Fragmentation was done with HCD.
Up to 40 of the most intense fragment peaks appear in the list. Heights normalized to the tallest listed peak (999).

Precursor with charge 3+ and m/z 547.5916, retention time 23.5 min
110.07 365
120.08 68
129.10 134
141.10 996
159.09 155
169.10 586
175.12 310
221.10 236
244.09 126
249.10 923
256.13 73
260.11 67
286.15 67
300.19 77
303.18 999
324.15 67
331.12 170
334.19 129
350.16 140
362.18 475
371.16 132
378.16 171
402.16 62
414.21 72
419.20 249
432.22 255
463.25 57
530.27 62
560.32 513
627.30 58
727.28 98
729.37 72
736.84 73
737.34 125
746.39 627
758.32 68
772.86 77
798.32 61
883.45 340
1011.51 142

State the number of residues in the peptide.
13 amino acid residues.

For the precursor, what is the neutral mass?
With 1.00728 as the proton mass, (m/z − 1.00728) × 3 = 1639.753 Da.

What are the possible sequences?
* PASDQMQHWKEQR (prob. 0.99)

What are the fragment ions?
110.07: H immonium; 141.10: a2; 159.09: W immonium; 169.10: b2; 175.12: y1; 244.09: internal DQ; 256.13: b3; 260.11: internal QM; 286.15: y2-NH3; 303.18: y2; 324.15: internal HW; 331.12: internal SDQ; 371.16: b4; 402.16: internal ASDQ; 414.21: y3-H2O; 432.22: y3; 560.32: y4; 627.30: y9-NH3++; 729.37: y5-NH3; 736.84: y11++; 737.34: y11++ isotope; 746.39: y5; 758.32: b7; 883.45: y6; 1011.51: y7

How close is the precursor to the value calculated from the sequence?
The error is +0.3 ppm, given a calculated m/z of 547.5915.

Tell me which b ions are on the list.
b2, b3, b4 and b7.